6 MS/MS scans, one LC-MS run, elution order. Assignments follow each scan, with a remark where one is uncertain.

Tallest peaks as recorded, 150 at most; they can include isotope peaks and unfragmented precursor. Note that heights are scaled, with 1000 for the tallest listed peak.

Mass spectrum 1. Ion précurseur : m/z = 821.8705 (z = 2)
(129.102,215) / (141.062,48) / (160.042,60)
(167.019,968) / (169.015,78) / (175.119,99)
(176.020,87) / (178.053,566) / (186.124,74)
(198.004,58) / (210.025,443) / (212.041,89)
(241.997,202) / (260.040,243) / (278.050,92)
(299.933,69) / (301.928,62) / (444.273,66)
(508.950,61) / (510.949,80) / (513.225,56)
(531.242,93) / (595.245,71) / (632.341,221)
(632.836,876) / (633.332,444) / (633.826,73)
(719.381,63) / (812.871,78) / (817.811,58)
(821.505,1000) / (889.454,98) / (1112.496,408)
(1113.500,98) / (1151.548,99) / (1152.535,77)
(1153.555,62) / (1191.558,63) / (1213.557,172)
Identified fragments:
175.119 → y1
1112.496 → y9
1213.557 → y10
531.242 → b5
513.225 → b5-H2O
812.871 → parent-H2O²⁺
1113.500 → y9 M+1
Assignment: EDGKTPADYDYNVR
Confidence: 60%

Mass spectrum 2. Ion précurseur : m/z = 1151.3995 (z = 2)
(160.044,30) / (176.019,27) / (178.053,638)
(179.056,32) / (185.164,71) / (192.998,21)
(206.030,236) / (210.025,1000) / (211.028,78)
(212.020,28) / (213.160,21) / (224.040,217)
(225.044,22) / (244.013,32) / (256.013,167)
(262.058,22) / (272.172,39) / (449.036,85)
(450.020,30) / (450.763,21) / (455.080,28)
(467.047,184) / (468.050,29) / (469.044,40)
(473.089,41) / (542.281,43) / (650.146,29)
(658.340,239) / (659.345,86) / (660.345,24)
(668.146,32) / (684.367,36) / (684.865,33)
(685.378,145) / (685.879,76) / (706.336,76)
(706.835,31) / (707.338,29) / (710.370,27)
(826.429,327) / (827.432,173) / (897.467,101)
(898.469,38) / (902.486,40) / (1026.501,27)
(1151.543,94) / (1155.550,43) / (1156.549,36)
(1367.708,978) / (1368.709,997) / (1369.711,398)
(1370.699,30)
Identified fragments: nothing assigned
Assignment: no confident match

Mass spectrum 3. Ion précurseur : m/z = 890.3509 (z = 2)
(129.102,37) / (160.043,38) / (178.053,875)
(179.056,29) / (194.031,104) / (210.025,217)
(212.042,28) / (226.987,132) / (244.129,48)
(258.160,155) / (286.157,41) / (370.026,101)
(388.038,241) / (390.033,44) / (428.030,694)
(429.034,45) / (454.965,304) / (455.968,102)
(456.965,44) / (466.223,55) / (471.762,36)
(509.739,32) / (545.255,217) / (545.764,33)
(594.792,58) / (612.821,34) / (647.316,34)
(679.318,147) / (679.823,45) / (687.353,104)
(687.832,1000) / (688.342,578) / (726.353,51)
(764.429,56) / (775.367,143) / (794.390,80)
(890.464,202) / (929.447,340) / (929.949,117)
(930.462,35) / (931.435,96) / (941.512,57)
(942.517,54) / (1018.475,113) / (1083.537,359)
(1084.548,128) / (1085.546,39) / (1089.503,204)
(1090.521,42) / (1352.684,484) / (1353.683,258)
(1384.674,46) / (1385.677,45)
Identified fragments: nothing assigned
Assignment: no reliable match

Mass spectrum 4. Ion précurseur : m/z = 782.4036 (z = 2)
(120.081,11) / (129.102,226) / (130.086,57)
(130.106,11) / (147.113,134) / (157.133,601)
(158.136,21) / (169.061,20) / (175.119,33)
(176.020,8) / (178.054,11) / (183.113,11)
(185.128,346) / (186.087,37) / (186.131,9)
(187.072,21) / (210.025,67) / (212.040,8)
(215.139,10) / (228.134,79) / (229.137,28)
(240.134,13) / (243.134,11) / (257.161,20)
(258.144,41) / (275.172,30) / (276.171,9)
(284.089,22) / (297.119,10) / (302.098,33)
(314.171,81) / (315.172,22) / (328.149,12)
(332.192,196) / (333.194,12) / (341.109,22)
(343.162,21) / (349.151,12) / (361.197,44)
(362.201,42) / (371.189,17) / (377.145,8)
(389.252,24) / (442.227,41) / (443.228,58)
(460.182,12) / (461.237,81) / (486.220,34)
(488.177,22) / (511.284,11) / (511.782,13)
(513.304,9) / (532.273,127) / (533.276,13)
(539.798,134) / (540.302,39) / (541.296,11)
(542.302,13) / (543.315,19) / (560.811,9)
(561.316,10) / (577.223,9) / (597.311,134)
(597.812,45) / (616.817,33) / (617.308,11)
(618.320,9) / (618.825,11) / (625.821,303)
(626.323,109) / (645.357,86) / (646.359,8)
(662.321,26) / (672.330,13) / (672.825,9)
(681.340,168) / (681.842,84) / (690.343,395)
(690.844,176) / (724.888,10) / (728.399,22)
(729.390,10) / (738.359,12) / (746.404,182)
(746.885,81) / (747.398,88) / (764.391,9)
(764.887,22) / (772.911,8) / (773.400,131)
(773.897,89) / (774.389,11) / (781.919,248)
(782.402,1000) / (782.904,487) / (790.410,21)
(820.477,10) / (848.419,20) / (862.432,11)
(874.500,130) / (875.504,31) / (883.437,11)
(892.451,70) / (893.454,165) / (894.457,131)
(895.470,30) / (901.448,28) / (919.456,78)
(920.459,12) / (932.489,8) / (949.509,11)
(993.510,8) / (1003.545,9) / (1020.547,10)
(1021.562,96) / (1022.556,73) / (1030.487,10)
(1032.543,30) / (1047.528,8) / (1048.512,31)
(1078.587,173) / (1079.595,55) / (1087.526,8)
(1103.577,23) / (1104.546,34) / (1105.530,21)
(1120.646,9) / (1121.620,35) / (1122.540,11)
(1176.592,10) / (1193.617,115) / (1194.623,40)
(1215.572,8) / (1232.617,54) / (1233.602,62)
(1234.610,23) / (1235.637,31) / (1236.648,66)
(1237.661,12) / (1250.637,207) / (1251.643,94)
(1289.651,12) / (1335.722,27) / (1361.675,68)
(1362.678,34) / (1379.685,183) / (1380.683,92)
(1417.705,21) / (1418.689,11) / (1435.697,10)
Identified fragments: nothing assigned
Assignment: no reliable match
Part of the spectrum fits: GAVVDVKPQYDITR (2+), giving y1 175.119, b3 228.134, y3 389.252, b5 442.227, b6 541.296, y7 892.451, y8 1020.547

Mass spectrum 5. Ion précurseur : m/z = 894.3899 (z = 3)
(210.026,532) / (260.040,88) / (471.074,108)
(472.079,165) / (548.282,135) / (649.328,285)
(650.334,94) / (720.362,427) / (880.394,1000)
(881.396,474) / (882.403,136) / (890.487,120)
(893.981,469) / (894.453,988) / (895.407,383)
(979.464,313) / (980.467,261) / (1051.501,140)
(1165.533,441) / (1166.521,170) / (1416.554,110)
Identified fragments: nothing assigned
Assignment: no reliable match

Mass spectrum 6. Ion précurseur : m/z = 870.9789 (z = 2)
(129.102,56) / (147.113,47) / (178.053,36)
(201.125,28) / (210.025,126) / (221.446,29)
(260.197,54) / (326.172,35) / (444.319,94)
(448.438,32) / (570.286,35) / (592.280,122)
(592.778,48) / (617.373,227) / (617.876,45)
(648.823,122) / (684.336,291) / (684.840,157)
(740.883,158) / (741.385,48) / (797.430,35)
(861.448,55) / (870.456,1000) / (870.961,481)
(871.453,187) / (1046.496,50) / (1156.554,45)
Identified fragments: nothing assigned
Assignment: no reliable match

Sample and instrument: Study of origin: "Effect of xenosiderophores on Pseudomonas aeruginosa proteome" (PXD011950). Taxonomy: Pseudomonas aeruginosa PAO1. Cells lysed by sonication; protein precipitated with ammonium acetate in methanol, reduced, alkylated and digested with trypsin; nanoLC-MS/MS on an EASY-nLC 1000 with a Q Exactive Plus, label-free shotgun proteomics. The sample: strain: PAO1; material: cell lysate; medium: iron-starvation medium. The protease here was trypsin.